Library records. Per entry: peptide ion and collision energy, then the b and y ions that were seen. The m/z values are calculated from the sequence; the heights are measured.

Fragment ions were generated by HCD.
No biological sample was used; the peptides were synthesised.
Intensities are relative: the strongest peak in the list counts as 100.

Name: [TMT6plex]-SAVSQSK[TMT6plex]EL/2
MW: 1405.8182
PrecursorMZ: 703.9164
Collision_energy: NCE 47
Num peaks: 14
317.202 72 b1
388.239 100 b2
487.308 52 b3
573.848 3 b7++
574.340 33 b4
618.402 10 y3
638.369 2 b8++
702.398 15 b5
705.434 16 y4
789.430 12 b6
833.493 5 y5
920.525 11 y6
1019.593 3 y7
1090.631 3 y8

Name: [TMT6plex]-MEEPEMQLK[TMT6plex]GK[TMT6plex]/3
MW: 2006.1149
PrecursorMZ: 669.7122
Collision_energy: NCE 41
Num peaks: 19
361.211 47 b1
376.276 29 y1
395.781 11 y3++
433.297 74 y2
452.323 12 y4++
490.253 83 b2
516.352 6 y5++
581.873 12 y6++
619.296 100 b3
694.920 34 y8++
716.349 7 b4
790.555 19 y3
823.963 5 y10++
845.391 48 b5
903.639 19 y4
976.432 17 b6
1031.698 6 y5
1104.490 18 b7
1388.834 8 y8

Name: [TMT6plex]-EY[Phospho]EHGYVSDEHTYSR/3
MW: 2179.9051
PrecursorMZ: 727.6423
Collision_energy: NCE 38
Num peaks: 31
175.119 15 y1
262.151 5 y2
332.164 3 y5++
359.213 5 b1
425.214 8 y3
434.676 82 b4++
463.186 100 b5++
497.715 5 y8++
526.262 16 y4
544.718 31 b6++
547.249 3 y9++
594.252 6 b7++
602.242 7 b2
628.781 5 y10++
657.291 2 y11++
663.321 18 y5
695.282 6 b9++
725.821 2 y12++
731.285 24 b3
759.803 3 b10++
792.363 23 y6
828.332 2 b11++
868.344 8 b4
907.390 10 y7
925.365 7 b5
994.422 45 y8
1003.904 2 b14++
1088.429 4 b6
1093.491 20 y9
1256.554 6 y10
1313.576 11 y11

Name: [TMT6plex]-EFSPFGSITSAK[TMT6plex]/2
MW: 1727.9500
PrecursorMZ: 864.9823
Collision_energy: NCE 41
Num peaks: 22
359.213 100 b1
376.276 46 y1
447.313 26 y2
506.281 62 b2
534.345 38 y3
593.313 67 b3
635.393 48 y4
690.366 5 b4
748.477 11 y5
835.509 11 y6
837.434 14 b5
892.530 22 y7
894.456 14 b6
981.488 23 b7
1039.599 8 y8
1094.572 9 b8
1136.651 27 y9
1195.620 6 b9
1223.683 8 y10
1282.652 5 b10
1353.689 1 b11
1370.752 7 y11